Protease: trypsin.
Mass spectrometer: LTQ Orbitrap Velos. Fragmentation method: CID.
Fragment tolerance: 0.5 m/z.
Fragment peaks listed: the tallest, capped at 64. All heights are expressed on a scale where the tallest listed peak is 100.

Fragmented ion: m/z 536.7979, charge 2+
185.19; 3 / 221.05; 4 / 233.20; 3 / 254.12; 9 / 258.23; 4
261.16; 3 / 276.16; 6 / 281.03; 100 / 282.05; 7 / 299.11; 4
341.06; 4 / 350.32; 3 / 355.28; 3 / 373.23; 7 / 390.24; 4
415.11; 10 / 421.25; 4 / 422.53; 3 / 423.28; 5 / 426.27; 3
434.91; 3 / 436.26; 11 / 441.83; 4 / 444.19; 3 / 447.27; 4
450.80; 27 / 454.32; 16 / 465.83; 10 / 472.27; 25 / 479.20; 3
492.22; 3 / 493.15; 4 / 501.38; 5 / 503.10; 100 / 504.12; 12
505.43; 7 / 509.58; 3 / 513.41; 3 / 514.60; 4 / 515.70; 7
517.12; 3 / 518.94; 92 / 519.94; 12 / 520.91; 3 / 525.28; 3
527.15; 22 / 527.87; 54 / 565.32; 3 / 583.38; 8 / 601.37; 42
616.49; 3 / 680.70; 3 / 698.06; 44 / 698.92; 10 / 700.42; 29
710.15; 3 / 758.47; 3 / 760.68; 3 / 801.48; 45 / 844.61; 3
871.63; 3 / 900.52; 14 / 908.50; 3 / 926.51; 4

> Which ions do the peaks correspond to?
601.37 = y5 | 700.42 = y6 +V | 801.48 = y7 +T | 900.52 = y8 +V | 450.80 = y8^2+ | 373.23 = b4 | 926.51 = b9 | 254.12 = b3-H2O | 355.28 = b4-H2O | 908.50 = b9-H2O | 454.32 = b5-H2O or y4-H2O | 472.27 = y4 or b5 | 583.38 = b6-H2O or y5-H2O | 527.87 = parent-H2O^2+

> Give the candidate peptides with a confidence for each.
ATVTVEPEVK
Confidence: 99%

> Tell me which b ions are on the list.
b4 and b9.